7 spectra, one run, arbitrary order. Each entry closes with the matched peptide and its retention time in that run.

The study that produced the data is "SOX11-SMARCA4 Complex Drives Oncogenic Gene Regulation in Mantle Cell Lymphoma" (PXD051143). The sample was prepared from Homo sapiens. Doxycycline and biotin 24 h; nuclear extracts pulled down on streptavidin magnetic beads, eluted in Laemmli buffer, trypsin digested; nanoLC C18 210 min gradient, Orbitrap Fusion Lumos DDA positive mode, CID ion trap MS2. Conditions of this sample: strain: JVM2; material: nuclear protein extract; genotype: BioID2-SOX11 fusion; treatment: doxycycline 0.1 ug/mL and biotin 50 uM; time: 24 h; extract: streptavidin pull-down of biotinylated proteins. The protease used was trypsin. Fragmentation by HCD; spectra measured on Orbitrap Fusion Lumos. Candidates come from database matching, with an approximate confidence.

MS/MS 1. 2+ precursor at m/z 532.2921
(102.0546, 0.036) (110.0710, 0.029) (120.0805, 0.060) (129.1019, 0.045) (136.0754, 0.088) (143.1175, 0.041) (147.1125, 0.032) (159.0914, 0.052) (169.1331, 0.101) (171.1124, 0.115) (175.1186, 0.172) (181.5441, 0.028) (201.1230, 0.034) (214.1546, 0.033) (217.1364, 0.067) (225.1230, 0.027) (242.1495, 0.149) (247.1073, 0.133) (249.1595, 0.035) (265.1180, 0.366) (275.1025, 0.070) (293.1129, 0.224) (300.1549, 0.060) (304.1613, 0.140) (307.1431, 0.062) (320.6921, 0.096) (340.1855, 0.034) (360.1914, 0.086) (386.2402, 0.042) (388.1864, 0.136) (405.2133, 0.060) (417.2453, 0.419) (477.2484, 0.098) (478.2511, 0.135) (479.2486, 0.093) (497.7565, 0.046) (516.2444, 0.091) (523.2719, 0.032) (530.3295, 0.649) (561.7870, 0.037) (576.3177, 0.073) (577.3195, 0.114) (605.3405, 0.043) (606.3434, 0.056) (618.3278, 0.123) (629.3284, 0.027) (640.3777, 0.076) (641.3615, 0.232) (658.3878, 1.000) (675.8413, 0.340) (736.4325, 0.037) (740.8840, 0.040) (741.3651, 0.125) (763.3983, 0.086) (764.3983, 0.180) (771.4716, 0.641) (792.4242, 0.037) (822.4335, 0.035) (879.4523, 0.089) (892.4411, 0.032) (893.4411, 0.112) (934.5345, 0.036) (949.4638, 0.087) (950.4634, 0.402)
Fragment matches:
| m/z | ion |
|---|---|
| 102.05 | a1 |
| 136.08 | imm(Y) |
| 175.12 | y1 |
| 214.15 | internal IQ-CO |
| 242.15 | internal IQ |
| 265.12 | a2 |
| 275.10 | b2-H2O |
| 293.11 | b2 |
| 304.16 | y2 |
| 320.69 | y5-H2O(2+) |
| 386.24 | y6(2+) |
| 388.19 | b3-H2O |
| 405.21 | internal YIQ |
| 417.25 | y3 |
| 516.24 | b4-H2O |
| 530.33 | y4 |
| 629.33 | b5-H2O |
| 640.38 | y5-H2O |
| 641.36 | y5-NH3 |
| 658.39 | y5 |
| 771.47 | y6 |
| 934.53 | y7 |
Top hit: EYIQILER (firm)
Eluted at 44.2 min

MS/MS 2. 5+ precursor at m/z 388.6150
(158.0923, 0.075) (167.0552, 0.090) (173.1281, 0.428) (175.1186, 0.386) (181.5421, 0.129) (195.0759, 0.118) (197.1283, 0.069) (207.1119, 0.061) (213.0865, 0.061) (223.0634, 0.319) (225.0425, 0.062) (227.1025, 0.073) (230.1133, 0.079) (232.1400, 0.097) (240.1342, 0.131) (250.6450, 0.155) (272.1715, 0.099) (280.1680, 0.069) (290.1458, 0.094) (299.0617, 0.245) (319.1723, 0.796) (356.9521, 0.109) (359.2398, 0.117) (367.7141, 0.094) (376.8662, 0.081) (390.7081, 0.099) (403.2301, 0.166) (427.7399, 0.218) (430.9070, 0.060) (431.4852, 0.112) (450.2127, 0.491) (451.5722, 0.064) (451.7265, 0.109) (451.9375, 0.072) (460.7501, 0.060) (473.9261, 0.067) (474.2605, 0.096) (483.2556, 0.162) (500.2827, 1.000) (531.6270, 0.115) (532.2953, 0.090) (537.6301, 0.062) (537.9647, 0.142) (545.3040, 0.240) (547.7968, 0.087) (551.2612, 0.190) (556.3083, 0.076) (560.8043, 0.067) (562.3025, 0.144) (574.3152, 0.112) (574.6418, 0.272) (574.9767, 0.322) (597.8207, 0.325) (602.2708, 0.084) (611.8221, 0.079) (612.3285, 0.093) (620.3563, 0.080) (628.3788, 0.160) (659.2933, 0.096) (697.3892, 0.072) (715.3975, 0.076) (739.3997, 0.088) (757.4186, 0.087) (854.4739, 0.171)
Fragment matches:
| m/z | ion |
|---|---|
| 158.09 | y1-NH3 |
| 173.13 | a2 |
| 175.12 | y1 |
| 250.65 | y4(2+) |
| 290.15 | y2 |
| 403.23 | y3 |
| 427.74 | y7(2+) |
| 483.26 | y4-NH3 |
| 500.28 | y4 |
| 537.63 | y13(3+) |
| 547.80 | y9-NH3(2+) |
| 556.31 | y9(2+) |
| 620.36 | y10(2+) |
| 628.38 | y5 |
| 757.42 | y6 |
| 854.47 | y7 |
Top hit: VTQEEIKKEPEKPIDR (firm)
Further peaks fit a co-eluting peptide: VKEIGSTMSGR/3 at m/z 388.87, with y2 232.14, y3 319.17, y4 450.21, y5 551.26, b7 715.40
Eluted at 8.5 min

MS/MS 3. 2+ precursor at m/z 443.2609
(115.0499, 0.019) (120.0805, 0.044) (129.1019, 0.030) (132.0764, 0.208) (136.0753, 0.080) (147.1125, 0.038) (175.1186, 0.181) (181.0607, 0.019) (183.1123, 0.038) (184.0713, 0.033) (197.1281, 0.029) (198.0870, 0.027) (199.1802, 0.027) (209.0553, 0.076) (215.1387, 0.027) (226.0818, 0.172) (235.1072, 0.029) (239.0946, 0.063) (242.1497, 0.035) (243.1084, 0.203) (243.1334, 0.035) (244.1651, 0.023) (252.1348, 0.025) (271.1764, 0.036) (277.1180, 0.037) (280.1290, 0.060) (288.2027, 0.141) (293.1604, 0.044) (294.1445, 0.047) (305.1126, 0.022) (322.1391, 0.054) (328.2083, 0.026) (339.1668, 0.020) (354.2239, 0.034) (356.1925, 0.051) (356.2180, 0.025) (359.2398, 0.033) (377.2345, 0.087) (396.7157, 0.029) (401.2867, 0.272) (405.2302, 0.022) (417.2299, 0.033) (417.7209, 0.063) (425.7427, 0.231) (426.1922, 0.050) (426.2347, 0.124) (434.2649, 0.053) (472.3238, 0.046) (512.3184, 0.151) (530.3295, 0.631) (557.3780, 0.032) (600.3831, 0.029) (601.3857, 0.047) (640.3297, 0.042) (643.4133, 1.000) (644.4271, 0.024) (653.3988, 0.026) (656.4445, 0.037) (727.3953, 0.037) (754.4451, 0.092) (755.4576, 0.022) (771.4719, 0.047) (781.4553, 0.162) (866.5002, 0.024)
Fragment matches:
| m/z | ion |
|---|---|
| 175.12 | y1 |
| 215.14 | internal LE-CO |
| 226.08 | b2-NH3 |
| 242.15 | internal QL |
| 243.11 | b2 |
| 243.13 | internal LE |
| 271.18 | y2-NH3 |
| 288.20 | y2 |
| 339.17 | b3-NH3 |
| 356.19 | b3 |
| 356.22 | internal LEL |
| 377.23 | y6-H2O(2+) |
| 401.29 | y3 |
| 512.32 | y4-H2O |
| 530.33 | y4 |
| 643.41 | y5 |
| 754.45 | y6-NH3 |
| 771.47 | y6 |
Top hit: NQLELLR (firm)
Eluted at 35.9 min

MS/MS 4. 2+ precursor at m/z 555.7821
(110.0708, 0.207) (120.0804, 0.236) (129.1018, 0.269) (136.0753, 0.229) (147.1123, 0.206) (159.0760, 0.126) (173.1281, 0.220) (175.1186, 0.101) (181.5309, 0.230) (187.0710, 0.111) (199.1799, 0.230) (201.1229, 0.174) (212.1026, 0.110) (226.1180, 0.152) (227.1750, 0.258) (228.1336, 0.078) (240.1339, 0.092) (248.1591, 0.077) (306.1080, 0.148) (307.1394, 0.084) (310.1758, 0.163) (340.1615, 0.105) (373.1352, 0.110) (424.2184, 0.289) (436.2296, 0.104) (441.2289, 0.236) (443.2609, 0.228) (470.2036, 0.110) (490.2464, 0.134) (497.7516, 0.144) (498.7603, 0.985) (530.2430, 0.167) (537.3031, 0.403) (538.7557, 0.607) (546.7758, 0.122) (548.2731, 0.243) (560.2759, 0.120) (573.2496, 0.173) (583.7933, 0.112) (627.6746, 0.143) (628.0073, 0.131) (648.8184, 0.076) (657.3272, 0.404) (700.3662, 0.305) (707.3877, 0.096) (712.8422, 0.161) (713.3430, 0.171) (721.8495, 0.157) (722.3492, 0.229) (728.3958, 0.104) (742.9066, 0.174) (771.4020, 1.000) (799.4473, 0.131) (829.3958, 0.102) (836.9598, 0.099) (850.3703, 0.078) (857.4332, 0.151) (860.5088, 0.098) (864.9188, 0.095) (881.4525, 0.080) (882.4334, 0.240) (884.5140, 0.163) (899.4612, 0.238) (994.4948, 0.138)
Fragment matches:
| m/z | ion |
|---|---|
| 129.10 | y1-H2O |
| 136.08 | imm(Y) |
| 147.11 | y1 |
| 212.10 | b2 |
| 310.18 | y2 |
| 340.16 | b3 |
| 424.22 | y3 |
| 490.25 | y8-NH3(2+) |
| 498.76 | y8(2+) |
| 537.30 | y4 |
| 546.78 | precursor-H2O(2+) |
| 700.37 | y5 |
| 771.40 | y6 |
| 882.43 | y7-NH3 |
| 899.46 | y7 |
Top hit: NPQAYLNYK (firm)
Eluted at 28.6 min

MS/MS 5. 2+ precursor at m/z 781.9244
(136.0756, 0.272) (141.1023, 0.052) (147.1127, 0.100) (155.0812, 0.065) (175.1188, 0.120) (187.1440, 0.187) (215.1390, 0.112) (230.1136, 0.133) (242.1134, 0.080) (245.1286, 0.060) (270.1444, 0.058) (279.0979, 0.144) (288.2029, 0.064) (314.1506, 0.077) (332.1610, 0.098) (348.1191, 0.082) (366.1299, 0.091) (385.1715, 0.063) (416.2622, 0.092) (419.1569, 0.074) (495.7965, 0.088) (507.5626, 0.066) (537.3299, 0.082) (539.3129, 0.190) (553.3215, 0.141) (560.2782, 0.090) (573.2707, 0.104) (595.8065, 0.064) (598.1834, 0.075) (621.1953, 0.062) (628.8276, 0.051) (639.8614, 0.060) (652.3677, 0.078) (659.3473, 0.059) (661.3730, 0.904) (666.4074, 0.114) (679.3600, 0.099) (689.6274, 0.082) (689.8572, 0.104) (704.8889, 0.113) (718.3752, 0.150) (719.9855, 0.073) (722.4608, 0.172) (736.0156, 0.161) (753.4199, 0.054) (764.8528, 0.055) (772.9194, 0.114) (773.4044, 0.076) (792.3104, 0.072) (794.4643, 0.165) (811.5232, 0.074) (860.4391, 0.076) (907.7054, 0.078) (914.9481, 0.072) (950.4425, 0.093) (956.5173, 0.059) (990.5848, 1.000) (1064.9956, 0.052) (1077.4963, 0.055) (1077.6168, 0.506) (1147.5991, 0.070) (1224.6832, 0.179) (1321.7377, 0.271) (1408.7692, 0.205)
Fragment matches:
| m/z | ion |
|---|---|
| 155.08 | b2 |
| 175.12 | y1 |
| 242.11 | b3 |
| 245.13 | internal PF |
| 288.20 | y2 |
| 314.15 | internal SPF-H2O |
| 332.16 | internal SPF |
| 416.26 | y3 |
| 495.80 | y8(2+) |
| 539.31 | y9(2+) |
| 553.32 | y4 |
| 573.27 | b6 |
| 652.37 | y11-H2O(2+) |
| 661.37 | y11(2+) |
| 666.41 | y5 |
| 704.89 | y12(2+) |
| 753.42 | y13(2+) |
| 772.92 | precursor-H2O(2+) |
| 794.46 | y6 |
| 990.58 | y8 |
| 1077.62 | y9 |
| 1147.60 | b11 |
| 1224.68 | y10 |
| 1321.74 | y11 |
| 1408.77 | y12 |
Top hit: GPSPFSPVQLHQLR (firm)
Eluted at 42.2 min

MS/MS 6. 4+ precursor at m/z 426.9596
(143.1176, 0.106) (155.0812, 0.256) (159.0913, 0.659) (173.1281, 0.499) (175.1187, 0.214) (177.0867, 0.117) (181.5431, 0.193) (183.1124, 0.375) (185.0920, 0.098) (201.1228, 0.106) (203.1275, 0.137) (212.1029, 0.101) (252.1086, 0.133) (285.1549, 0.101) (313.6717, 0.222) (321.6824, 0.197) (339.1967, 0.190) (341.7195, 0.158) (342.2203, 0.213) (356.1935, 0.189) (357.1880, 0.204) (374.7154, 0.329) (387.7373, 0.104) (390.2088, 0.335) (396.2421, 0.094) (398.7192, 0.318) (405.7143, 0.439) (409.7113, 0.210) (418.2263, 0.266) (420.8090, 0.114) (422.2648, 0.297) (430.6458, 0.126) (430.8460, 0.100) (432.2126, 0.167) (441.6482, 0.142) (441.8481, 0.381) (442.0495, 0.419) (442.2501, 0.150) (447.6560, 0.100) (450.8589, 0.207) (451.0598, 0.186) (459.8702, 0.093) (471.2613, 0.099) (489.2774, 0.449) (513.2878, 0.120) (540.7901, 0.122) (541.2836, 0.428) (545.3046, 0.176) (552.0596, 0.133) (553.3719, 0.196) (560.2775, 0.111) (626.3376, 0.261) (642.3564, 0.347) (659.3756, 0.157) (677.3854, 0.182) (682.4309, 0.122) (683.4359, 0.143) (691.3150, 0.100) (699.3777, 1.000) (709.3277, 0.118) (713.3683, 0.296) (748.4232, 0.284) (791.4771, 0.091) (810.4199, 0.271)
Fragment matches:
| m/z | ion |
|---|---|
| 159.09 | imm(W) |
| 175.12 | y1 |
| 313.67 | y5(2+) |
| 357.19 | y6(2+) |
| 390.21 | y3 |
| 405.71 | y7(2+) |
| 489.28 | y4 |
| 626.34 | y5 |
| 691.32 | b6-H2O |
| 709.33 | b6 |
| 713.37 | y6 |
| 810.42 | y7 |
Top hit: INHESQWPSHVSQR (firm)
Eluted at 13.2 min

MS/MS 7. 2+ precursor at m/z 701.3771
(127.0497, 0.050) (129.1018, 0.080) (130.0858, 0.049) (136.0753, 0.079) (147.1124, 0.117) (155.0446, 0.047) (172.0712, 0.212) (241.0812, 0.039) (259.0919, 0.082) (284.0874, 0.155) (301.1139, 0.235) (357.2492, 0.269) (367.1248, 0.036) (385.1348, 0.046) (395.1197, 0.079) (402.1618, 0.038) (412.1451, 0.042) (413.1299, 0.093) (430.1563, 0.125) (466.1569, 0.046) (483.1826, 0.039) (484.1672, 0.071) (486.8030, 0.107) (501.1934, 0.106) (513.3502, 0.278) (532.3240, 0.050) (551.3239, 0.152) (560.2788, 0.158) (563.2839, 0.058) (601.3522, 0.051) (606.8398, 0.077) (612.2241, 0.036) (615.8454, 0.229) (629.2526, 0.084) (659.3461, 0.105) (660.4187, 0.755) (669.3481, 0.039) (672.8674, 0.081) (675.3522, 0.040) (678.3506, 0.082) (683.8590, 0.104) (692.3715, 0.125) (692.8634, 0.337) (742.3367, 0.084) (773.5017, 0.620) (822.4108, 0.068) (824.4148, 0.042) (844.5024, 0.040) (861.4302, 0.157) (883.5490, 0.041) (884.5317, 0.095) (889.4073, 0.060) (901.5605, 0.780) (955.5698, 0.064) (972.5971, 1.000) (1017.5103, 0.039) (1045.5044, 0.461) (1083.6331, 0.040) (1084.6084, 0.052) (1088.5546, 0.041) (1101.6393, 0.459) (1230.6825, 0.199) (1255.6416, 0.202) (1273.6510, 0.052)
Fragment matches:
| m/z | ion |
|---|---|
| 129.10 | y1-H2O |
| 130.09 | y1-NH3 |
| 147.11 | y1 |
| 155.04 | b2-NH3 |
| 172.07 | b2 |
| 241.08 | internal EE-H2O |
| 259.09 | internal EE |
| 284.09 | b3-NH3 |
| 301.11 | b3 |
| 357.25 | y3 |
| 402.16 | a4 |
| 412.15 | b4-H2O |
| 413.13 | b4-NH3 |
| 430.16 | b4 |
| 483.18 | b5-H2O |
| 484.17 | b5-NH3 |
| 486.80 | y8(2+) |
| 501.19 | b5 |
| 513.35 | y4 |
| 551.32 | y9(2+) |
| 606.84 | y10-H2O(2+) |
| 612.22 | b6-NH3 |
| 615.85 | y10(2+) |
| 629.25 | b6 |
| 660.42 | y5 |
| 672.87 | y11(2+) |
| 692.37 | precursor-H2O(2+) |
| 692.86 | precursor-NH3(2+) |
| 742.34 | b7 |
| 773.50 | y6 |
| 884.53 | y7-NH3 |
| 889.41 | b8 |
| 901.56 | y7 |
| 955.57 | y8-NH3 |
| 972.60 | y8 |
| 1017.51 | a9 |
| 1045.50 | b9 |
| 1083.63 | y9-H2O |
| 1084.61 | y9-NH3 |
| 1101.64 | y9 |
| 1230.68 | y10 |
| 1255.64 | b11 |
Top hit: GNEEAQIFRPLK (firm)
Eluted at 34.1 min